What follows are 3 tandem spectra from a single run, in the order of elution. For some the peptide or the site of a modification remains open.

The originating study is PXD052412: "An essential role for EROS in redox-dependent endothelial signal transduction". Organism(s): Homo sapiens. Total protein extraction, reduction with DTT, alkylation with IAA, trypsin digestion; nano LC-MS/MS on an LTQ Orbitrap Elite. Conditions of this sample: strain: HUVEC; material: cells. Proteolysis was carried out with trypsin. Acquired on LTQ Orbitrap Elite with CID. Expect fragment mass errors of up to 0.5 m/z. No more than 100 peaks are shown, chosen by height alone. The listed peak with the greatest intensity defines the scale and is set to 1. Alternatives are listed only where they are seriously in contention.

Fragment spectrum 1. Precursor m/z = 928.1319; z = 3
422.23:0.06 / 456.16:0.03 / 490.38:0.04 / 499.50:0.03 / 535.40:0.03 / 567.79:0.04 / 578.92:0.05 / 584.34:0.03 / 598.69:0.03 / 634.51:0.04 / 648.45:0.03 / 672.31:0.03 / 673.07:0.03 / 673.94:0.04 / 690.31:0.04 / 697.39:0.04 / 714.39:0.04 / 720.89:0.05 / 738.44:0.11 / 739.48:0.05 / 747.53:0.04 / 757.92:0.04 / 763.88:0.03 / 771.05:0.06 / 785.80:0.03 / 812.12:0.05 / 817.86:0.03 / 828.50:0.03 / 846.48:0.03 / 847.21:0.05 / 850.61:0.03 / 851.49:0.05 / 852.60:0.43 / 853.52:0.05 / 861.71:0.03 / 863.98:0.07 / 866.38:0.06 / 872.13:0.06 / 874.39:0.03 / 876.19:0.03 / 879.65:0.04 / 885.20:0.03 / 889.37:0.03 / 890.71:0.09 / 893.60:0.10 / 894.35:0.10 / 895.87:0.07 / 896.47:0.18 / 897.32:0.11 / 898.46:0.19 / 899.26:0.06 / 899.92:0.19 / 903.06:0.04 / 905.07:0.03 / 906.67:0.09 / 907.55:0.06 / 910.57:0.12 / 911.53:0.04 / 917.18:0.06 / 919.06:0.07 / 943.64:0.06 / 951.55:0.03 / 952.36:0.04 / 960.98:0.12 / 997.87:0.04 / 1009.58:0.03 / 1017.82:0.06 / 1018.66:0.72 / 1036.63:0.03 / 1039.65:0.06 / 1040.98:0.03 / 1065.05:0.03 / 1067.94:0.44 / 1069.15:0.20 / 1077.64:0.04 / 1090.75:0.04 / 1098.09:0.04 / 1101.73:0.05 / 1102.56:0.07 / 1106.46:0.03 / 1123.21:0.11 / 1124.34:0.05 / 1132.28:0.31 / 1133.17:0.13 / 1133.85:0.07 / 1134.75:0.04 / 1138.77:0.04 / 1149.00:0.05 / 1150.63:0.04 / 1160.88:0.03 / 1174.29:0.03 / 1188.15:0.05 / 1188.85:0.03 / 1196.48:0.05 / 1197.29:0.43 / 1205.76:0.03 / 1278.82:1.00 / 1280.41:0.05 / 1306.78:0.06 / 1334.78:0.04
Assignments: no assignments
First choice: unidentified

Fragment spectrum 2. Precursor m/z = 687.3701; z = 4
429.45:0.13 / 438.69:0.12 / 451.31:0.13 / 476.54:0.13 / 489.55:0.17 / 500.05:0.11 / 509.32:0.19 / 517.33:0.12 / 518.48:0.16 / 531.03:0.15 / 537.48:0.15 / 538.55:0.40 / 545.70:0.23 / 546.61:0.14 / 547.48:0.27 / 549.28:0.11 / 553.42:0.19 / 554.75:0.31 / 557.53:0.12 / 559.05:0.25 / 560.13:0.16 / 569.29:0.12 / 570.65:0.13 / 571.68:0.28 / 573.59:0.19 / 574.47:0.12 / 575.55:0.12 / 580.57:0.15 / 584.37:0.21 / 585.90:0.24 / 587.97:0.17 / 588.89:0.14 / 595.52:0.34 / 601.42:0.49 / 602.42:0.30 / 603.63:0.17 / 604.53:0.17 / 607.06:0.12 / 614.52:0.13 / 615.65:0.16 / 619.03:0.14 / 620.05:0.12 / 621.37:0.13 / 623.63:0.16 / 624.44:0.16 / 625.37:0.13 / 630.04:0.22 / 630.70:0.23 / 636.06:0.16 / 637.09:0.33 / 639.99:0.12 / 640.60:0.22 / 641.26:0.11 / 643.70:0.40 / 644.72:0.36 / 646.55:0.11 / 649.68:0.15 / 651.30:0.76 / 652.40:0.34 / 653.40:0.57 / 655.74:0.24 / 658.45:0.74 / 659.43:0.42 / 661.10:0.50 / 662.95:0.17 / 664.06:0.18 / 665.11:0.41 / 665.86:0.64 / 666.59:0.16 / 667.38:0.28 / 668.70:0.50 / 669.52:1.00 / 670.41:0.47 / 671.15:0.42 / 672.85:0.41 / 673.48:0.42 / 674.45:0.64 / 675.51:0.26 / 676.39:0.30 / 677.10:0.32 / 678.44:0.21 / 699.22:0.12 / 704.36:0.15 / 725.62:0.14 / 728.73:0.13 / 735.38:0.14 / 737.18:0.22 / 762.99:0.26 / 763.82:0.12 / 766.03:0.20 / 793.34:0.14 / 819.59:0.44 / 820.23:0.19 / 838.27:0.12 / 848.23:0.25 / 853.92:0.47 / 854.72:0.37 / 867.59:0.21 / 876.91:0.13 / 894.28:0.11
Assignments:
451.31 y3 +EFR
651.30 y5 +LS
762.99 b16++
819.59 b17++ +L
652.40 y5 isotope
First choice: APPPLAAALAHEAVSQLLQTDLSEFR picked at isotope +1 (confidence 90%)
Protein's organism: Homo sapiens

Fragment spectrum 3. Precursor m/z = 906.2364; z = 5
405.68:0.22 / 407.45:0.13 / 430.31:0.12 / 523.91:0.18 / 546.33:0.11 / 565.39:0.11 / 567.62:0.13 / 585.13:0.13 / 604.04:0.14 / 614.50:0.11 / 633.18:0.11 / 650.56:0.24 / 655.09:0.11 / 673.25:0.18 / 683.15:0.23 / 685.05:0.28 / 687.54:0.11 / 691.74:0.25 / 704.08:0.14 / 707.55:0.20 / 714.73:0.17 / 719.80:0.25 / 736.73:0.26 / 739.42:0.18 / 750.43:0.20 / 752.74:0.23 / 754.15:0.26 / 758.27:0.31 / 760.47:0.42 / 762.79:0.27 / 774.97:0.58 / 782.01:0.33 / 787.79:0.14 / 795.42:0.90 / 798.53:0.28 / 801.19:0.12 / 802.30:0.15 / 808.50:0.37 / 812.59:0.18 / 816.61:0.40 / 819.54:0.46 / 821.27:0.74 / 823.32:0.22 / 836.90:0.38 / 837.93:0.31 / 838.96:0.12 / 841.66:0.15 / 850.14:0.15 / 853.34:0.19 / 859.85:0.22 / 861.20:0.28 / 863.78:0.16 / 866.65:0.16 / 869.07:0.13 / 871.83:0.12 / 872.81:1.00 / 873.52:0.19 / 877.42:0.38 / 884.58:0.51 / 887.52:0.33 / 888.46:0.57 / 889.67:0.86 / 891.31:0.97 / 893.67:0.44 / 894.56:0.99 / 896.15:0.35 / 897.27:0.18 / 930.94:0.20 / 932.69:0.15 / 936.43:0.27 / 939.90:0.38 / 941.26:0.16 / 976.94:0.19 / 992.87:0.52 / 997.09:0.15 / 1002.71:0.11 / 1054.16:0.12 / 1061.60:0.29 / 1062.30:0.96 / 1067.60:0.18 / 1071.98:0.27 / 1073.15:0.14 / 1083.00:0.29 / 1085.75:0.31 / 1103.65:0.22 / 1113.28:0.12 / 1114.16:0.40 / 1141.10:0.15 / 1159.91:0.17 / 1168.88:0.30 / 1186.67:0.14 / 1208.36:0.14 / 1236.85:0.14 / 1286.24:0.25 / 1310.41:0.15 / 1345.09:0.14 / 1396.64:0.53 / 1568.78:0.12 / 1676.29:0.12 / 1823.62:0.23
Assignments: no assignments
First choice: no confident match